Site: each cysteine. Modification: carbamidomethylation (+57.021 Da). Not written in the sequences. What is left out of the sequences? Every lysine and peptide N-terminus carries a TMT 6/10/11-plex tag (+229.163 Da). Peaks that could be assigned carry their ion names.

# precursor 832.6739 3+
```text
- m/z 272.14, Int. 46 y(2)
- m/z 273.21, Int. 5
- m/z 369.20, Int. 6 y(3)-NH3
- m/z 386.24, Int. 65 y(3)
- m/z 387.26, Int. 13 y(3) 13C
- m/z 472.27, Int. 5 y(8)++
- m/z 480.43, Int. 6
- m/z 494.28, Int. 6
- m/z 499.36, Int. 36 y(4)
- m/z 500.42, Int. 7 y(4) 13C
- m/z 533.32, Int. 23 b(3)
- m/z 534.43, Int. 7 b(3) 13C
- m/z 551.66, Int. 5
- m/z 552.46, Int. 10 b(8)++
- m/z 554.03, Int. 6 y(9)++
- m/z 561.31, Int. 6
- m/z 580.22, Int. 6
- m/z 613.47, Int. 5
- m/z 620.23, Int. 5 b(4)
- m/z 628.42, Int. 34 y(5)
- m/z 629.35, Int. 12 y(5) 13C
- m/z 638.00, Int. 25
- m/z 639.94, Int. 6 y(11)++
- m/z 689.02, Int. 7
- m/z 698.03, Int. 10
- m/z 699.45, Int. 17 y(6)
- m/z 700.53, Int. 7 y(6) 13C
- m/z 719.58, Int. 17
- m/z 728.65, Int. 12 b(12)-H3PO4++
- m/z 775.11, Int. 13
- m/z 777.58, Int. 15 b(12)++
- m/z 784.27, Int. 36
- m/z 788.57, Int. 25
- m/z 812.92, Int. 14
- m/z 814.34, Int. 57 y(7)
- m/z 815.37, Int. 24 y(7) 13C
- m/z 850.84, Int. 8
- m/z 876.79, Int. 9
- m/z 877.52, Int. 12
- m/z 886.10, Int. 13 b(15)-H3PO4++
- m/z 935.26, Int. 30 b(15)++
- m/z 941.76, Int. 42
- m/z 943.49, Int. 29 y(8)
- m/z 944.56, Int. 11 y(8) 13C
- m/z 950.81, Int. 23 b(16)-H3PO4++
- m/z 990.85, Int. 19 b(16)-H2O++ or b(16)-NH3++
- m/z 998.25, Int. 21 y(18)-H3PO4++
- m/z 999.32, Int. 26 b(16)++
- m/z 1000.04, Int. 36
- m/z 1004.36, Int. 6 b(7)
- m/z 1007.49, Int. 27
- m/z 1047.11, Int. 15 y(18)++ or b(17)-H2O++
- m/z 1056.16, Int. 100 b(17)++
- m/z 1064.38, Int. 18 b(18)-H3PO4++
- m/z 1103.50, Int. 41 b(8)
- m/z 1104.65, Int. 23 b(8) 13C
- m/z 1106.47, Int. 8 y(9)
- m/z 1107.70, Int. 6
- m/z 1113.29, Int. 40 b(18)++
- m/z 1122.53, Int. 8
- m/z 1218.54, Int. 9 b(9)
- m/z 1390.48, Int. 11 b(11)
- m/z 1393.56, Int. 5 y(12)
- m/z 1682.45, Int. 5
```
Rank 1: SSESS(ph)CGVDGDYEDAELNPR, 0.70; or SSES(ph)SCGVDGDYEDAELNPR, 0.20
Too few site-determining ions to place the modification firmly.
Taxon: Homo sapiens
Precursor neutral mass: 2495.000 Da

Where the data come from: The specimen is from Homo sapiens. RIPA lysis, FASP trypsin/LysC digestion, TMT10-plex labelling, TiO2 and Fe-NTA phosphopeptide enrichment, basic pH RP fractionation into 18 super-fractions, nanoLC C18, Orbitrap Fusion Lumos SPS-MS3. Sample details: strain: ALL-5 primary acute lymphoblastic leukemia cells; material: cells (G1 phase, elutriated); health: acute lymphoblastic leukemia; medium: Iscove's Modified Dulbecco's Medium with supplements; extract: phosphopeptide enriched (TiO2 and Fe-NTA). The protein sample was treated with trypsin for digestion. These spectra were measured on Orbitrap Fusion Lumos. Fragment tolerance: 0.5 m/z.